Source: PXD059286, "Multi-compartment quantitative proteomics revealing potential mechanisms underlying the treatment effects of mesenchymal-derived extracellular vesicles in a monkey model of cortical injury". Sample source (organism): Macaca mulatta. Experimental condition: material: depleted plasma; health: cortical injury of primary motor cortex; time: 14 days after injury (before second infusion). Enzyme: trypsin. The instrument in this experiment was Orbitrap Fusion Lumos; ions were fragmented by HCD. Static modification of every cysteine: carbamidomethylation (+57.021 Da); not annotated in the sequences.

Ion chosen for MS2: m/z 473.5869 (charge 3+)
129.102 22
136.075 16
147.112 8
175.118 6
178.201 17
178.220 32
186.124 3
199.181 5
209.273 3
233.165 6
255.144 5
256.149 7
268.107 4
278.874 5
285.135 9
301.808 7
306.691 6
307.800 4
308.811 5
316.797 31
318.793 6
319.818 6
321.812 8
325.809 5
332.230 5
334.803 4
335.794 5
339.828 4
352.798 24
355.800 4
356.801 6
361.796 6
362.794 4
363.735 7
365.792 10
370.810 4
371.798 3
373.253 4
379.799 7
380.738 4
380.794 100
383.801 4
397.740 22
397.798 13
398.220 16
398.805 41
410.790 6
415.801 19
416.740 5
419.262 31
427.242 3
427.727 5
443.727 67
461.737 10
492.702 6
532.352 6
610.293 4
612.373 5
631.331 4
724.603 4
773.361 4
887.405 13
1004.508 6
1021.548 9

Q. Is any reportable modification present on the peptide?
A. No, none.

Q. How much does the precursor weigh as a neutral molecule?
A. 1417.739 Da, found by subtracting 1.00728 from the m/z and multiplying the difference by 3.

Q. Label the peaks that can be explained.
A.
y1 147.112
y3 332.230
y4 419.262
y5 532.352
y9 1021.548
b3 398.220
b5 610.293
b6 773.361
b7 887.405
y1-H2O 129.102
y9-NH3 1004.508
a2 233.165
Y immonium 136.075

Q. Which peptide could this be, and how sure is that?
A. LFHPDYNISGKK (confidence 99%)

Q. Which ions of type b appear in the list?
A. b3, b5, b6 and b7.

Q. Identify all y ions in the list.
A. y1, y3, y4, y5 and y9.